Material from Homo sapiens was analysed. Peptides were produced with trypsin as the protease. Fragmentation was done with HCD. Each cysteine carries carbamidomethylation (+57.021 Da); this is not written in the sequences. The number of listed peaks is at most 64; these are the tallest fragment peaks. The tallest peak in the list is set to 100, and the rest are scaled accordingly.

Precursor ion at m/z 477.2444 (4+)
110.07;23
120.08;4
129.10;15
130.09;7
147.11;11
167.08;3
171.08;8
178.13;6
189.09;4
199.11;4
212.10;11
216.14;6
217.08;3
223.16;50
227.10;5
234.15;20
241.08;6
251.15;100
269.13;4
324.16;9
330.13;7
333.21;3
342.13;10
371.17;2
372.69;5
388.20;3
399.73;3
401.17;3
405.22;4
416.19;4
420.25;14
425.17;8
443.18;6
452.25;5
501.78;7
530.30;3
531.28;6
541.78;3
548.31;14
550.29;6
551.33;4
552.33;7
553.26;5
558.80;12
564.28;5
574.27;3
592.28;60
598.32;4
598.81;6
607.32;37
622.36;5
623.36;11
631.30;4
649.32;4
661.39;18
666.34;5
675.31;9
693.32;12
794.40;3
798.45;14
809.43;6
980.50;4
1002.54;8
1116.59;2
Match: HIPEDTPNGFHLQSVSK (almost certain)
PTMs: none | Calculated monoisotopic mass: 1904.9381 Da | Precursor mass error: +5.5 ppm | Share of listed intensity explained: 83% | From protein: Protein Aster-B (GRAMD1B, Q3KR37) | Protein positions: 606-622 | Species: Homo sapiens | Residues the ladder does not order: H1-I2, P3-D5, G9-F10
Peak identities: 147.11 y1, 234.15 y2, 333.21 y3, 420.25 y4, 548.31 y5, 661.39 y6, 798.45 y7, 399.73 y7^2, 1002.54 y9, 501.78 y9^2, 1116.59 y10, 558.80 y10^2, 607.32 y11^2, 405.22 y11^3, 251.15 b2, 592.28 b5, 693.32 b6, 129.10 y1-H2O, 130.09 y1-NH3, 216.14 y2-H2O, 530.30 y5-H2O, 531.28 y5-NH3, 550.29 y10-NH3^2, 598.32 y11-H2O^2, 598.81 y11-NH3^2, 574.27 b5-H2O, 675.31 b6-H2O, 223.16 a2, 564.28 a5, 189.09 DT-CO internal, 199.11 TP internal, 212.10 PN internal, 217.08 DT internal, 227.10 PE internal, 269.13 PNG internal, 342.13 PED internal, 416.19 PNGF internal, 443.18 PEDT internal, 553.26 PNGFH internal, 666.34 PNGFHL internal, 110.07 H immonium, 120.08 F immonium